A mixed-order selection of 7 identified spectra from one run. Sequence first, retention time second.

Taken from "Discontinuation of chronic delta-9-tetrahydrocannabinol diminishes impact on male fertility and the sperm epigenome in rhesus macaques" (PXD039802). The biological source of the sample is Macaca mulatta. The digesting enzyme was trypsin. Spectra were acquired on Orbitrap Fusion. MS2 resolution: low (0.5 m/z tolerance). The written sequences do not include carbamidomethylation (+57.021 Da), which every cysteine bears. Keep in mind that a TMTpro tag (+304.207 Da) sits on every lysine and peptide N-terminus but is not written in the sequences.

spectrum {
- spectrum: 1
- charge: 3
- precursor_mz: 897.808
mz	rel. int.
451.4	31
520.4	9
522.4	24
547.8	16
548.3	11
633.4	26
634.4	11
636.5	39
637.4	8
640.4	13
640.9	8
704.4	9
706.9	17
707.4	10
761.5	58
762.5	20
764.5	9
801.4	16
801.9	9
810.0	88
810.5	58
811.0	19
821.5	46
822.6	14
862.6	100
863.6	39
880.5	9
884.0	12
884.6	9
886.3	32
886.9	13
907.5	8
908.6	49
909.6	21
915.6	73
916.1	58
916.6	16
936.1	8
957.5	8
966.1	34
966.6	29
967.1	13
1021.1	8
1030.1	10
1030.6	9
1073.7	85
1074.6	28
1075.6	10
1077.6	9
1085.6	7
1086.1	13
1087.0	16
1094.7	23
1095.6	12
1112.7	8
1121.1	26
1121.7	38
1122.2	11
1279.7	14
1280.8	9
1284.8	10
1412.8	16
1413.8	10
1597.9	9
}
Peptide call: SQIQTPNPNQGQWSGQNAK
Estimated confidence: 0.99
Interpreted peaks: {"y1+": 451.4, "y2+": 522.4, "y3+": 636.5, "y4+": 764.5, "y5+": 821.5, "y6+": 908.6, "y7+": 1094.7, "y9+": 1279.7, "y9++": 640.4, "y10++": 704.4, "y12++": 810.0, "y14++": 915.6, "y15++": 966.1, "y16++": 1030.1, "y17++": 1087.0, "b2+": 520.4, "b3+": 633.4, "b5+": 862.6, "b7+": 1073.7, "b9+": 1284.8, "b10+": 1412.8, "b10++": 706.9, "b12+": 1597.9, "b14++": 936.1, "b17++": 1085.6, "b18++": 1121.1, "y16-H2O++": 1021.1, "b4+ or y11++": 761.5, "y7-NH3+ or y17-H2O++": 1077.6, "b3+ isotope": 634.4, "y3+ isotope": 637.4, "y5+ isotope": 822.6, "b5+ isotope": 863.6, "y6+ isotope": 909.6, "b7+ isotope": 1074.6, "y7+ isotope": 1095.6, "y9+ isotope": 1280.8, "b10+ isotope": 1413.8}
tR = 60.8 min

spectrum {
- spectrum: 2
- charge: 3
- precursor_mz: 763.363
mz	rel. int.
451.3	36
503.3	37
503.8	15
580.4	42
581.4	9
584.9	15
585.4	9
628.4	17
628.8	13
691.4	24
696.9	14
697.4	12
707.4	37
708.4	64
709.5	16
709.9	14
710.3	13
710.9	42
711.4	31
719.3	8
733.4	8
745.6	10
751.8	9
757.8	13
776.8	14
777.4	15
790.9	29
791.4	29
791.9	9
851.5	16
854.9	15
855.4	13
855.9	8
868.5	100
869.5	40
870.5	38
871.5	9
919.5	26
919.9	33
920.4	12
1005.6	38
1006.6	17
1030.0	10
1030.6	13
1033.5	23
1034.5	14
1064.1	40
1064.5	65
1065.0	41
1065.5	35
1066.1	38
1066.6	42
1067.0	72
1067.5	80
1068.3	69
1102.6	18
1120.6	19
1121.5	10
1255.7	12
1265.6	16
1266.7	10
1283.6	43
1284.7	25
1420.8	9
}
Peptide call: GCGQYYSYHCQEK
Estimated confidence: 0.99
Interpreted peaks: {"y1+": 451.3, "y2+": 580.4, "y3+": 708.4, "y4+": 868.5, "y5+": 1005.6, "y5++": 503.3, "y6++": 584.9, "y7+": 1255.7, "y7++": 628.4, "y8++": 709.9, "b4+": 707.4, "b6+": 1033.5, "b7+": 1120.6, "b8+": 1283.6, "b9+": 1420.8, "b9++": 710.9, "b10++": 790.9, "b11++": 854.9, "b12++": 919.5, "y3-NH3+": 691.4, "y4-NH3+": 851.5, "b8-H2O+": 1265.6, "y2+ isotope": 581.4, "y3+ isotope": 709.5, "y4+ isotope": 869.5, "y5+ isotope": 1006.6, "b6+ isotope": 1034.5, "b7+ isotope": 1121.5, "b8-H2O+ isotope": 1266.7, "b8+ isotope": 1284.7}
tR = 46.1 min

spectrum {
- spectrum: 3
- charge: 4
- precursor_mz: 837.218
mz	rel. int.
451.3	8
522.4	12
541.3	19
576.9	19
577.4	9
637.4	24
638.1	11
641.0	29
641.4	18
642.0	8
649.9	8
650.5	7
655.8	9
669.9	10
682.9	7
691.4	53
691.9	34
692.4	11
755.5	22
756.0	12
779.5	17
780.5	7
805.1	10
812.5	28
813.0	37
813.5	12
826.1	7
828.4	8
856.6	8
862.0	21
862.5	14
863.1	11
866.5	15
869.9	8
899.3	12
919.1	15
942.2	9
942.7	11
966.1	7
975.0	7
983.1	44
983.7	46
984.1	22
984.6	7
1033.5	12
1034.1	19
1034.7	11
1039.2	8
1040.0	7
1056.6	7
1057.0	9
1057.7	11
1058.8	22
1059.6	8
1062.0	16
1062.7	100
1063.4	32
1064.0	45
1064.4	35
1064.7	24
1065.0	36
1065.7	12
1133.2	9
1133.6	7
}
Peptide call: KSGAEAQTPEDNPNKSGAEAK
Estimated confidence: 0.99
Interpreted peaks: {"y1+": 451.3, "y2+": 522.4, "y5+": 779.5, "y6+": 866.5, "y10++": 812.5, "y13++": 983.1, "y14++": 1033.5, "y16++": 1133.2, "b5++": 541.3, "b6++": 576.9, "b8++": 691.4, "b11++": 862.0, "b12++": 919.1, "b16+++": 856.6, "b20+++": 966.1, "b5-NH3+": 1064.7, "y5+ isotope": 780.5}
tR = 44.7 min

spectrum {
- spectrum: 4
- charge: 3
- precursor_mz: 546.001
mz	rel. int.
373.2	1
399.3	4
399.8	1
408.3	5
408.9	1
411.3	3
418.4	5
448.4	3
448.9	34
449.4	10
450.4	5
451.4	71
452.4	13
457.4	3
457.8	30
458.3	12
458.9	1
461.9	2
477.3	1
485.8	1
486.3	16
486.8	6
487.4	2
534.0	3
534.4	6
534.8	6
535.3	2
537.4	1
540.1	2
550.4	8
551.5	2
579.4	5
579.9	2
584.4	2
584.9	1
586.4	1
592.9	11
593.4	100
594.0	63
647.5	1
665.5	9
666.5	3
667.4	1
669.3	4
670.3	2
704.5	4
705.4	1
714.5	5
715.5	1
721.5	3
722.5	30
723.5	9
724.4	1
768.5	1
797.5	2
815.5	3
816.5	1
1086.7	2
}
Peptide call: LPAQTVGDVK
Estimated confidence: 0.99
Interpreted peaks: {"y1+": 451.4, "y2+": 550.4, "y3+": 665.5, "y4+": 722.5, "y5++": 411.3, "y6++": 461.9, "b1+": 418.4, "b4+": 714.5, "b5+": 815.5, "b5++": 408.3, "b6++": 457.8, "b7++": 486.3, "b8+": 1086.7, "b9++": 593.4, "y4-H2O+": 704.5, "b5-H2O++": 399.3, "b6-H2O++": 448.9, "b8-H2O++": 534.8, "b9-H2O++": 584.4, "y1+ isotope": 452.4, "y2+ isotope": 551.5, "y3+ isotope": 666.5, "y4-H2O+ isotope": 705.4, "b4+ isotope": 715.5, "y4+ isotope": 723.5, "b5+ isotope": 816.5}
tR = 66.8 min

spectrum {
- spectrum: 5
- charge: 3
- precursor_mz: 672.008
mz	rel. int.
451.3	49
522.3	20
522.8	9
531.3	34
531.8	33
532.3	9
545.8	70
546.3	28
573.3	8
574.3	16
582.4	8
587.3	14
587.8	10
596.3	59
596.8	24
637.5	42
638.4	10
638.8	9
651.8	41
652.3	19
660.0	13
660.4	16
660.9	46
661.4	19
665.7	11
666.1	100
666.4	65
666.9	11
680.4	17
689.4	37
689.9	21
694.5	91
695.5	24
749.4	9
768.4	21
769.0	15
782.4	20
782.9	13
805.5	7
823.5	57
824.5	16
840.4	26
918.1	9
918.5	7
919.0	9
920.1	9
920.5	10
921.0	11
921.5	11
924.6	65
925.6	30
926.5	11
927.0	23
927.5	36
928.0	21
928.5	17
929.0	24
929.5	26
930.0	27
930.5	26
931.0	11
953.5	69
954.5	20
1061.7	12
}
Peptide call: CNTCIHTEGWK
Estimated confidence: 0.99
Interpreted peaks: {"y1+": 451.3, "y2+": 637.5, "y3+": 694.5, "y4+": 823.5, "y5+": 924.6, "y6+": 1061.7, "y6++": 531.3, "b3+": 680.4, "b4+": 840.4, "b5+": 953.5, "b6++": 545.8, "b7++": 596.3, "b8++": 660.9, "b9++": 689.4, "b10++": 782.4, "y4-H2O+": 805.5, "prec-H2O+++": 666.1, "y2+ isotope": 638.4, "y3+ isotope": 695.5, "y4+ isotope": 824.5, "y5+ isotope": 925.6, "b5+ isotope": 954.5}
tR = 53.4 min

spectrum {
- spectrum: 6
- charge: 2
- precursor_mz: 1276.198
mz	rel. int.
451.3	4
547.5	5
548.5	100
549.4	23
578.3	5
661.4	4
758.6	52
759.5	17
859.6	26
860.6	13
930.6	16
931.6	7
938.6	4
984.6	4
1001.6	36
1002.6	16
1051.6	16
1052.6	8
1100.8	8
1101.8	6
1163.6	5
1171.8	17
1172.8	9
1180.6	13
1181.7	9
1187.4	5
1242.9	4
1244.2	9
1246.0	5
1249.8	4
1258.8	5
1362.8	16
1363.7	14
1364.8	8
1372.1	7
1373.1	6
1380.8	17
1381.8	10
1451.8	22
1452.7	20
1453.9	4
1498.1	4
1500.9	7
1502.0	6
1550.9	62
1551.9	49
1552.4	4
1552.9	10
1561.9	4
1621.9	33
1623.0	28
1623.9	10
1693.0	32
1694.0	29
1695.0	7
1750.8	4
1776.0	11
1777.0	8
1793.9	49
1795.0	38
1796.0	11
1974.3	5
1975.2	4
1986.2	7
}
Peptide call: GTDECAIESIAVAATPIPK
Estimated confidence: 0.99
Interpreted peaks: {"y1+": 451.3, "y2+": 548.5, "y3+": 661.4, "y4+": 758.6, "y5+": 859.6, "y6+": 930.6, "y7+": 1001.6, "y8+": 1100.8, "y9+": 1171.8, "y11+": 1372.1, "y12+": 1500.9, "y16+": 1974.3, "b3+": 578.3, "b6+": 938.6, "b7+": 1051.6, "b8+": 1180.6, "b10+": 1380.8, "b11+": 1451.8, "b12+": 1550.9, "b13+": 1621.9, "b14+": 1693.0, "b15+": 1793.9, "y7-NH3+": 984.6, "b8-NH3+": 1163.6, "b9-H2O+": 1249.8, "b10-H2O+": 1362.8, "b15-H2O+": 1776.0, "b17-H2O+": 1986.2, "y2+ isotope": 549.4, "y4+ isotope": 759.5, "y5+ isotope": 860.6, "y6+ isotope": 931.6, "y7+ isotope": 1002.6, "b7+ isotope": 1052.6, "y8+ isotope": 1101.8, "y9+ isotope": 1172.8, "b8+ isotope": 1181.7, "b10-H2O+ isotope": 1363.7, "y11+ isotope": 1373.1, "b10+ isotope": 1381.8, "b11+ isotope": 1452.7, "y12+ isotope": 1502.0, "b12+ isotope": 1551.9, "b13+ isotope": 1623.0, "b14+ isotope": 1694.0, "b15-H2O+ isotope": 1777.0, "b15+ isotope": 1795.0, "y16+ isotope": 1975.2}
tR = 99.2 min

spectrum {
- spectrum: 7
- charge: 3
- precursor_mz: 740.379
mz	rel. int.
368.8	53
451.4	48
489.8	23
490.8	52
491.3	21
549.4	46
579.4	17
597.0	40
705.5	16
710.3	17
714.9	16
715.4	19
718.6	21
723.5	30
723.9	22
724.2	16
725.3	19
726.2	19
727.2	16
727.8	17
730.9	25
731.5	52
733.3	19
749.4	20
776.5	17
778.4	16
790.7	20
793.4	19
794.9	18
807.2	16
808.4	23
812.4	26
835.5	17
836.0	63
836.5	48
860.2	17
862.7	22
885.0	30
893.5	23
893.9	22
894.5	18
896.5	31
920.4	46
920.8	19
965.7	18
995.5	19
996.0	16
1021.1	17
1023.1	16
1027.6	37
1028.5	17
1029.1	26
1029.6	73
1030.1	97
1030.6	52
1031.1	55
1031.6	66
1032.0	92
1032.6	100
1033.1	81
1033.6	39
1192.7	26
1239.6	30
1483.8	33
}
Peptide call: EDTVFMPDEDERK
Estimated confidence: 0.99
Interpreted peaks: {"y1+": 451.4, "y3++": 368.8, "y5++": 490.8, "y7+": 1192.7, "y7++": 597.0, "y11++": 836.0, "y12++": 893.5, "b2+": 549.4, "b4+": 749.4, "b5+": 896.5, "b6+": 1027.6, "b8+": 1239.6, "b10+": 1483.8, "b11++": 807.2, "b12++": 885.0, "y10-H2O++": 776.5, "b4-H2O+": 731.5, "b10-H2O++": 733.3, "b6+ isotope": 1028.5}
tR = 65.5 min